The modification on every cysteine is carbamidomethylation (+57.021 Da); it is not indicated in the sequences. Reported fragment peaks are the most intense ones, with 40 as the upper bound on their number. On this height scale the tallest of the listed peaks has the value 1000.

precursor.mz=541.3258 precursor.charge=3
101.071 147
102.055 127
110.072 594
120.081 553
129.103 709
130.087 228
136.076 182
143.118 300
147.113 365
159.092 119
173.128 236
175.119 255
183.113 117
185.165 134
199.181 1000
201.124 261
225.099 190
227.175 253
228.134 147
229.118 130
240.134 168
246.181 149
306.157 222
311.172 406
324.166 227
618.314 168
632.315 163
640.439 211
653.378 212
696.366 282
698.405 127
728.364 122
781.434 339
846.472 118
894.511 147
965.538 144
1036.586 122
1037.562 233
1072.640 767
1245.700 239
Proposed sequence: LIVSHPSFTPALIVK
Match confidence: 90%
Calculated monoisotopic mass: 1620.9603 Da
Share of listed intensity explained: 55%
From protein: Uncharacterized protein (Tb09.160.5670, Q38EI1)
Position in protein: 206-220
Observed mass: 1620.956 Da
Residues the ladder does not order: V3-H5, P6-T9, P10-I13
Matched peaks:
101.071 147 <unknown>
102.055 127 <unknown>
110.072 594 <H immonium>
120.081 553 <F immonium>
129.103 709 <y1-H2O>
130.087 228 <y1-NH3>
136.076 182 <unknown>
143.118 300 <unknown>
147.113 365 <y1>
159.092 119 <unknown>
173.128 236 <unknown>
175.119 255 <unknown>
183.113 117 <unknown>
185.165 134 <unknown>
199.181 1000 <a2>
201.124 261 <unknown>
225.099 190 <internal SH>
227.175 253 <b2>
228.134 147 <unknown>
229.118 130 <unknown>
240.134 168 <unknown>
246.181 149 <y2>
306.157 222 <internal VSH-H2O>
311.172 406 <unknown>
324.166 227 <internal VSH>
618.314 168 <unknown>
632.315 163 <unknown>
640.439 211 <y6>
653.378 212 <unknown>
696.366 282 <unknown>
698.405 127 <y13²⁺>
728.364 122 <unknown>
781.434 339 <unknown>
846.472 118 <unknown>
894.511 147 <unknown>
965.538 144 <unknown>
1036.586 122 <unknown>
1037.562 233 <unknown>
1072.640 767 <y10>
1245.700 239 <b12-H2O>

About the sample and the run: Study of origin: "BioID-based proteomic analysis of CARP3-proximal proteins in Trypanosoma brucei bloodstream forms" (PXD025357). Species sampled: Trypanosoma brucei. Sample details: material: cells; time: bloodstream form. Enzyme used for proteolysis: trypsin. Acquired on Q Exactive. Peaks come from MaxQuant's processed lists, in which most multiply charged fragments are given as 1+.